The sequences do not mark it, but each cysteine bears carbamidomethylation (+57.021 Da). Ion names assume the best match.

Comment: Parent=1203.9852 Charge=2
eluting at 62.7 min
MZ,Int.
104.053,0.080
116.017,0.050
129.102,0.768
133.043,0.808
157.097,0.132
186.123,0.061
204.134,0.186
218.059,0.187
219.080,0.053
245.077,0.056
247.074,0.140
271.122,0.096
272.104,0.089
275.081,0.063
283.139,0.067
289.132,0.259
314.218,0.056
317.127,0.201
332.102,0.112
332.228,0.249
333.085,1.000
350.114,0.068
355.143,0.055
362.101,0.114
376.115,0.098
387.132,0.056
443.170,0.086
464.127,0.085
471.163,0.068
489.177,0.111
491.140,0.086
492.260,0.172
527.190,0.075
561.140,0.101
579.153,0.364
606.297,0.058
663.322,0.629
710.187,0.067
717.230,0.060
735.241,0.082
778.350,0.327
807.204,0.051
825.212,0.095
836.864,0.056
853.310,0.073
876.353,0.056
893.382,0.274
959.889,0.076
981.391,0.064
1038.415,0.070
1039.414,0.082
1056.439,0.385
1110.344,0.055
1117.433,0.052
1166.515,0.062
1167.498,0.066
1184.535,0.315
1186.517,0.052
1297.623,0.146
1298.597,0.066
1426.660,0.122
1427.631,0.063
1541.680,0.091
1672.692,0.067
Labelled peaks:
* 204.134 = y2 +GK
* 332.228 = y3 +K
* 492.260 = y4 +C
* 606.297 = y5 +N
* 663.322 = y6 +G
* 778.350 = y7 +D
* 893.382 = y8 +D
* 1056.439 = y9 +Y
* 1184.535 = y10 +K
* 1297.623 = y11 +I
* 1426.660 = y12 +E
* 1541.680 = y13 +D
* 836.864 = y14++ +M
* 157.097 = b2 +GV
* 317.127 = b3 +C
* 489.177 = b5 +GD
* 735.241 = b7 +MD
* 1110.344 = b10 +MDE
* 186.123 = y2-H2O
* 314.218 = y3-H2O
* 876.353 = y8-NH3
* 1039.414 = y9-NH3
* 1166.515 = y10-H2O
* 1167.498 = y10-NH3
* 1117.433 = y19-NH3++
* 471.163 = b5-H2O
* 717.230 = b7-H2O
* 129.102 = a2
* 289.132 = a3
* 218.059 = int CG
* 219.080 = int DM-CO
* 245.077 = int DE
* 247.074 = int DM
* 275.081 = int NC
* 332.102 = int GNC
* 333.085 = int CGD
* 362.101 = int DMD
* 376.115 = int MDE
* 464.127 = int CGDM
* 491.140 = int DMDE
* 104.053 = Imm-M
* 133.043 = Imm-C(cam)
Likeliest peptide: GVCGDMDMDEIKYDDGNCKGK
Confidence: near certain
Other possibilities: none
Modifications: only the fixed ones; Formula: C95H151N27O38S4; Calculated monoisotopic mass: 2405.9596 Da; Intensity explained: 81%

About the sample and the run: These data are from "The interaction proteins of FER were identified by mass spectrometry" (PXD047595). The sample was taken from Arabidopsis thaliana. Proteins were cut into peptides with trypsin. How were the spectra acquired? On Q Exactive Plus, using HCD.